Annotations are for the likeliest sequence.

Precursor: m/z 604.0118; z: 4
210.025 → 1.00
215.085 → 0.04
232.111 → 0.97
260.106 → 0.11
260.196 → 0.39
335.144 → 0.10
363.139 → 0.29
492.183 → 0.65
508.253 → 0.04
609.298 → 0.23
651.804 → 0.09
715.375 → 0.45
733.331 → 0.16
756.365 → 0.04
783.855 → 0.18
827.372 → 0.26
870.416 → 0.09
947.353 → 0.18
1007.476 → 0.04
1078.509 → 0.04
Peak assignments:
508.25  y4
609.30  y5 +T
756.37  y6 +F
870.42  y7 +N
1007.48  y8 +H
1078.51  y9 +A
651.80  y11++ +SH
733.33  y12++ +Y
783.86  y13++ +T
827.37  y14++ +S
260.11  b2 +C(cam)V
232.11  a2
Sequences that fit:
1) C(cam)VEGADQSTYSHAHNFTFEGR, probability 99%
Calculated monoisotopic mass: 2412.0189 Da
Intensity explained: 42%
Bonds covered: 11 of 20
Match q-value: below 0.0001
Protein: Uncharacterized protein (PP_5658, A0A140FWK7)
Neutral mass: 2412.018 Da
Order taken from the database: C1-V2, E3-Q7, S11-H12, F18-R21

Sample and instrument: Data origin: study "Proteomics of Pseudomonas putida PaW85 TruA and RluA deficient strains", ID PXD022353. organism=Pseudomonas putida KT2440. Conditions of this sample: strain: PaW85 (KT2440 isogenic); material: whole cells; genotype: rluA deletion; medium: M9 glucose + casamino acids; time: mid-log phase. The peptides come from proteins digested with trypsin. Recorded on LTQ Orbitrap XL.